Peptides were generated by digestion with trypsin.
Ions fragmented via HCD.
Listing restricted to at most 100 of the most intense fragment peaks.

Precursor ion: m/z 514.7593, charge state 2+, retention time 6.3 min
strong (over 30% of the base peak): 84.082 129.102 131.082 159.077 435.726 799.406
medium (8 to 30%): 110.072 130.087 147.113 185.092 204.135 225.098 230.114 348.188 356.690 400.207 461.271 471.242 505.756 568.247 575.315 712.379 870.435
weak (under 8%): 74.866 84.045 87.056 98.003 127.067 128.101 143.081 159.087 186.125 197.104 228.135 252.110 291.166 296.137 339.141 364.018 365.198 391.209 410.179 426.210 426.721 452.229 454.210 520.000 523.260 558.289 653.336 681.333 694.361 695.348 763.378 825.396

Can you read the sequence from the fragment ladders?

The neutral mass calculated from the precursor m/z 514.7593 and charge 2+ is 1027.504 Da.

With water plus a proton (19.018) as the starting point, the y ladder from the C-terminus reads:
y1 147.113: +128.095 = K
y2 204.135: +57.022 = G
y3 291.166: +87.031 = S
y4 348.188: +57.022 = G
y5 461.271: +113.083 = L/I
y6 575.315: +114.044 = N
y7 712.379: +137.064 = H
y8 799.406: +87.027 = S
From the last y ion to the whole peptide (MH+): 229.11 = possibly Q + T

b ladder (N-terminus first), start = proton (1.007):
b2 159.077: +158.070 = possibly A + S, or G + T
b3 230.114: +71.037 = A
b5 454.210: +224.096 = possibly H + S
b6 568.247: +114.037 = N
b7 681.333: +113.086 = L/I

These singly charged ions give only part of the sequence: [158.070 Da]ASHNLGSGK. L stands for leucine or isoleucine, which have the same mass.

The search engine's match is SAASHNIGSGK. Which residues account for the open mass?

158.070 Da is SA, whose residues add up to 158.069.
Whole peptide: calculated 1027.505 Da, measured 1027.504.

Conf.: 0.99
Explained peaks: 147.113 = y1; 204.135 = y2; 291.166 = y3; 348.188 = y4; 461.271 = y5; 575.315 = y6; 712.379 = y7; 356.690 = y7(2+); 799.406 = y8; 400.207 = y8(2+); 435.726 = y9(2+); 471.242 = y10(2+); 159.077 = b2; 230.114 = b3; 454.210 = b5; 568.247 = b6; 681.333 = b7; 129.102 = y1-H2O; 130.087 = y1-NH3; 186.125 = y2-H2O; 558.289 = y6-NH3; 694.361 = y7-H2O; 695.348 = y7-NH3; 426.721 = y9-H2O(2+); 131.082 = a2; 426.210 = a5; 653.336 = a7; 505.756 = p-H2O(2+); 143.081 = int. AA; 197.104 = int. SH-CO; 225.098 = int. SH; 228.135 = int. NI; 252.110 = int. HN; 296.137 = int. ASH; 339.141 = int. SHN; 410.179 = int. ASHN; 452.229 = int. SHNI; 84.082 = imm K-NH3; 87.056 = imm N; 110.072 = imm H